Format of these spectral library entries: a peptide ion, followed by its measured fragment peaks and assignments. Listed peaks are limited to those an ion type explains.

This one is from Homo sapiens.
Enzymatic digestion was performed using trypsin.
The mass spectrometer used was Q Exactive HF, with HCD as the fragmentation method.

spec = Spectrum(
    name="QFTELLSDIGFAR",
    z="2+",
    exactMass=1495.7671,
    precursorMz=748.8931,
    mass_to_charge=np.array([120.081, 173.129, 175.119, 201.124, 243.135, 248.140, 258.124, 259.108, 276.135, 359.171, 360.154, 450.250, 488.213, 489.199, 563.330, 601.296, 602.286, 678.359, 714.385, 739.889, 765.390, 878.474, 991.561, 1120.604, 1221.651]),
    ab=np.array([73, 12, 41, 16, 10, 37, 12, 10, 23, 12, 22, 20, 16, 23, 54, 10, 13, 23, 11, 56, 95, 100, 52, 31, 75]),
    ann=["immonium F", "internal-LS-CO", "y1", "internal-LS", "internal-EL", "a2", "b2-H2O", "b2-NH3", "b2", "b3-H2O", "b3-NH3", "y4", "b4-H2O", "b4-NH3", "y5", "b5-H2O", "b5-NH3", "y6", "b6-H2O", "precursor-H2O++", "y7", "y8", "y9", "y10", "y11"]
)
Assignment confidence: very high